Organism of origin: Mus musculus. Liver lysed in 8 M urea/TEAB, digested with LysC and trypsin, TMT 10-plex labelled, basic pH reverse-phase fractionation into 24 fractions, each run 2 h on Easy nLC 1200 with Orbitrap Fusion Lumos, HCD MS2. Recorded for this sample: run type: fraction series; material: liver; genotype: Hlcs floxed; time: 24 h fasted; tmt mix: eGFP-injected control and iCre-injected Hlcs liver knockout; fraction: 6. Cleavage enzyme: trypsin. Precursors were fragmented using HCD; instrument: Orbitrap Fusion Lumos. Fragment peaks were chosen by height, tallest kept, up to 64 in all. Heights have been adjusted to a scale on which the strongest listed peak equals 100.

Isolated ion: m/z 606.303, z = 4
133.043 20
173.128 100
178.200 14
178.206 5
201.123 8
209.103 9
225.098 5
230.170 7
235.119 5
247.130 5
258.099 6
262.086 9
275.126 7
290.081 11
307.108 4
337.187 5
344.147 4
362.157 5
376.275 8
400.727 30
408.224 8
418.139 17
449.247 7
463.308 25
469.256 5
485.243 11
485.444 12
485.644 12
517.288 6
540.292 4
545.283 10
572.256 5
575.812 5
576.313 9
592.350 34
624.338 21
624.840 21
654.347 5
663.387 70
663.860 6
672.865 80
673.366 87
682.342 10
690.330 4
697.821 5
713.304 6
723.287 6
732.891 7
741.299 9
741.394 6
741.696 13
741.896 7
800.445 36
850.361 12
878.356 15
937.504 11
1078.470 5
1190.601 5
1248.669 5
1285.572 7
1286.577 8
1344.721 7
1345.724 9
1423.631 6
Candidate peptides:
1. SIC[Carbamidomethyl]EQVSHHPPAAAHHAESK[TMT6plex] (99%)
Modified residues: carbamidomethylation on C3 and a TMT 6/10/11-plex tag on K20 | Intensity explained: 77% | Backbone bonds with an ion: 12 of 19 | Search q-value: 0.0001 | Protein: Oxysterol-binding protein 1 (Osbp, Q3B7Z2) | Location: 513-532 | Organism: Mus musculus
Fragment assignments:
y1	376.28
y2	463.31
y3	592.35
y4	663.39
y5	800.45
y5++	400.73
y6	937.50
y6++	469.26
y8++	540.29
y9++	575.81
y10++	624.34
y11	1344.72
y11++	672.87
y12++	741.39
b2	201.12
b9	1078.47
y11-H2O++	663.86
a2	173.13
internal AH	209.10
internal SH	225.10
internal HP	235.12
internal HH-CO	247.13
internal C[Carbamidomethyl]E-CO	262.09
internal HH	275.13
internal C[Carbamidomethyl]E	290.08
internal PPAA	337.19
internal SHH-H2O	344.15
internal SHH	362.16
internal PPAAA	408.22
internal C[Carbamidomethyl]EQ	418.14
internal PPAAAH	545.28
Imm-C(cam)	133.04
intact tag	230.17
y10++ M+1	624.84
y11++ M+1	673.37
y12++ M+1	741.90
y11 M+1	1345.72